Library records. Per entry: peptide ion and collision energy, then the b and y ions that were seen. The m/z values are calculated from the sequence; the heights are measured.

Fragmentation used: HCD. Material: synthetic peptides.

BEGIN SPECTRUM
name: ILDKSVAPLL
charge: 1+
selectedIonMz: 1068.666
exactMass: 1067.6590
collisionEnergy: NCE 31
227.18 = 7% <b2>
342.20 = 13% <b3>
342.24 = 8% <y3>
470.30 = 14% <b4>
557.33 = 25% <b5>
656.40 = 25% <b6>
727.43 = 100% <b7>
824.49 = 8% <b8>
937.57 = 10% <b9>
END SPECTRUM

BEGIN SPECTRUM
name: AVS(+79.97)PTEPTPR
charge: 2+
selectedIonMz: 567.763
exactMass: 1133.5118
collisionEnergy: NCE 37
171.11 = 11% <b2>
175.12 = 12% <y1>
272.17 = 12% <y2>
338.11 = 8% <b3>
373.22 = 4% <y3>
399.21 = 7% <y7^2>
470.27 = 100% <y4>
599.31 = 23% <y5>
700.36 = 25% <y6>
797.42 = 37% <y7>
964.41 = 1% <y8>
END SPECTRUM

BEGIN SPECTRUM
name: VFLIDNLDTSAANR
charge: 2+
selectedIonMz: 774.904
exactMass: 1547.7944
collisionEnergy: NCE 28
175.12 = 4% <y1>
247.14 = 80% <b2>
289.16 = 5% <y2>
360.23 = 50% <b3>
431.24 = 7% <y4>
473.31 = 5% <b4>
518.27 = 11% <y5>
588.34 = 4% <b5>
595.29 = 1% <y11^2>
619.32 = 23% <y6>
651.84 = 7% <y12^2>
702.38 = 3% <b6>
725.37 = 3% <y13^2>
734.34 = 52% <y7>
815.47 = 4% <b7>
847.43 = 20% <y8>
961.47 = 33% <y9>
1076.50 = 100% <y10>
1189.58 = 57% <y11>
1302.66 = 27% <y12>
END SPECTRUM

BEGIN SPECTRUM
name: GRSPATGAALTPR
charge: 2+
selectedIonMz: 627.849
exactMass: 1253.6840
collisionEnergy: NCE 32
175.12 = 10% <y1>
214.13 = 24% <b2>
272.17 = 15% <y2>
301.16 = 21% <b3>
349.68 = 5% <b8^2>
373.22 = 4% <y3>
385.20 = 6% <b9^2>
477.77 = 11% <y10^2>
486.30 = 4% <y4>
492.27 = 6% <b11^2>
521.29 = 6% <y11^2>
557.34 = 6% <y5>
570.30 = 2% <b6>
627.32 = 100% <b7>
685.40 = 16% <y7>
698.36 = 3% <b8>
769.40 = 13% <b9>
786.45 = 14% <y8>
857.48 = 7% <y9>
882.48 = 10% <b10>
954.54 = 36% <y10>
983.53 = 19% <b11>
1041.57 = 34% <y11>
END SPECTRUM

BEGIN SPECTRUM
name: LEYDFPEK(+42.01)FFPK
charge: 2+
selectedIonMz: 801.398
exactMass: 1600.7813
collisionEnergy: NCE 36
147.11 = 12% <y1>
243.13 = 100% <b2>
244.17 = 67% <y2>
391.23 = 34% <y3>
406.20 = 4% <b3>
467.76 = 27% <y7^2>
521.22 = 10% <b4>
538.30 = 18% <y4>
541.29 = 4% <y8^2>
708.41 = 21% <y5>
837.45 = 13% <y6>
934.50 = 85% <y7>
1081.57 = 22% <y8>
1196.60 = 13% <y9>
1359.66 = 10% <y10>
END SPECTRUM

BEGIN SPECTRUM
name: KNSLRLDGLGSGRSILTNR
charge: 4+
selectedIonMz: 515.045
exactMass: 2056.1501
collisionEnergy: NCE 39
175.12 = 24% <y1>
390.21 = 6% <y3>
458.77 = 1% <y8^2>
502.29 = 2% <y9^2>
503.29 = 17% <y4>
530.80 = 15% <y10^2>
538.97 = 2% <y15^3>
576.67 = 5% <y16^3>
587.34 = 3% <y11^2>
605.68 = 29% <y17^3>
615.85 = 29% <y12^2>
643.69 = 100% <y18^3>
673.36 = 10% <y13^2>
703.41 = 10% <y6>
729.90 = 10% <y14^2>
777.94 = 2% <b15^2>
END SPECTRUM

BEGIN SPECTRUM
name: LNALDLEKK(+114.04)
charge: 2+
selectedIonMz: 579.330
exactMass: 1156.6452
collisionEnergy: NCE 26
228.13 = 63% <b2>
261.16 = 15% <y1>
299.17 = 68% <b3>
389.25 = 14% <y2>
412.26 = 11% <b4>
465.77 = 7% <y7^2>
518.29 = 20% <y3>
522.79 = 16% <y8^2>
527.28 = 10% <b5>
631.38 = 31% <y4>
640.37 = 3% <b6>
746.40 = 100% <y5>
769.41 = 3% <b7>
859.49 = 55% <y6>
897.50 = 1% <b8>
930.53 = 73% <y7>
1044.57 = 15% <y8>
END SPECTRUM

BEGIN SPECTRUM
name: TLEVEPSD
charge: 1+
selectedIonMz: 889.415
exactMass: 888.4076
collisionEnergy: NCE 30
215.14 = 36% <b2>
221.08 = 19% <y2>
318.13 = 100% <y3>
344.18 = 56% <b3>
443.25 = 21% <b4>
447.17 = 11% <y4>
572.29 = 14% <b5>
END SPECTRUM

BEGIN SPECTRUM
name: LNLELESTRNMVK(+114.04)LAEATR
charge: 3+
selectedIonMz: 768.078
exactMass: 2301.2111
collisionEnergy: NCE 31
175.12 = 4% <y1>
228.13 = 65% <b2>
276.17 = 2% <y2>
341.22 = 14% <b3>
347.20 = 6% <y3>
451.76 = 3% <y7^2>
470.26 = 14% <b4>
476.25 = 8% <y4>
501.29 = 2% <y8^2>
547.28 = 19% <y5>
585.81 = 3% <b10^2>
660.37 = 20% <y6>
701.88 = 5% <y11^2>
712.39 = 3% <b6>
752.41 = 9% <y12^2>
795.92 = 41% <y13^2>
860.44 = 72% <y14^2>
902.51 = 16% <y7>
916.99 = 100% <y15^2>
981.51 = 76% <y16^2>
1001.57 = 5% <y8>
1038.05 = 69% <y17^2>
1095.07 = 18% <y18^2>
1170.61 = 2% <b10>
1400.72 = 2% <b12>
END SPECTRUM

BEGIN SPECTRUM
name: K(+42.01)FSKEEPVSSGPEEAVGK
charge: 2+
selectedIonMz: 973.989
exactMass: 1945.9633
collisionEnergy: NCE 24
204.13 = 46% <y2>
303.20 = 18% <y3>
318.18 = 21% <b2>
374.24 = 22% <y4>
405.21 = 12% <b3>
662.35 = 23% <b5>
771.89 = 15% <y15^2>
786.40 = 18% <y8>
791.39 = 100% <b6>
815.40 = 53% <y16^2>
822.89 = 18% <b15^2>
872.43 = 19% <b16^2>
873.43 = 20% <y9>
960.46 = 55% <y10>
987.51 = 19% <b8>
1156.58 = 92% <y12>
1285.63 = 18% <y13>
END SPECTRUM

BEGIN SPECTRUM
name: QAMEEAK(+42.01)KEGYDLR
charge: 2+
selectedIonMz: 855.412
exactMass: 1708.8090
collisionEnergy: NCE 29
175.12 = 12% <y1>
200.10 = 13% <b2>
288.20 = 100% <y2>
331.14 = 9% <b3>
403.23 = 6% <y3>
460.19 = 3% <b4>
525.78 = 2% <y8^2>
561.30 = 6% <y9^2>
566.29 = 2% <y4>
589.23 = 2% <b5>
623.31 = 24% <y5>
625.82 = 7% <y10^2>
660.27 = 6% <b6>
690.34 = 10% <y11^2>
752.36 = 27% <y6>
755.86 = 29% <y12^2>
791.38 = 16% <y13^2>
880.45 = 40% <y7>
1050.56 = 22% <y8>
1087.51 = 6% <b9>
1121.59 = 26% <y9>
1250.64 = 23% <y10>
1379.68 = 16% <y11>
1422.62 = 11% <b12>
1510.72 = 11% <y12>
END SPECTRUM

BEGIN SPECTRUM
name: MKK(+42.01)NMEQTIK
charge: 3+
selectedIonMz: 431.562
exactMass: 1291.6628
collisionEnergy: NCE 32
147.11 = 100% <y1>
260.14 = 4% <b2>
260.20 = 23% <y2>
272.65 = 3% <b4^2>
338.17 = 3% <b5^2>
361.24 = 29% <y3>
375.20 = 36% <y6^2>
430.25 = 17% <b3>
489.30 = 34% <y4>
544.29 = 21% <b4>
581.32 = 38% <y9^2>
618.35 = 50% <y5>
749.39 = 19% <y6>
804.37 = 4% <b6>
863.43 = 7% <y7>
1033.53 = 4% <y8>
END SPECTRUM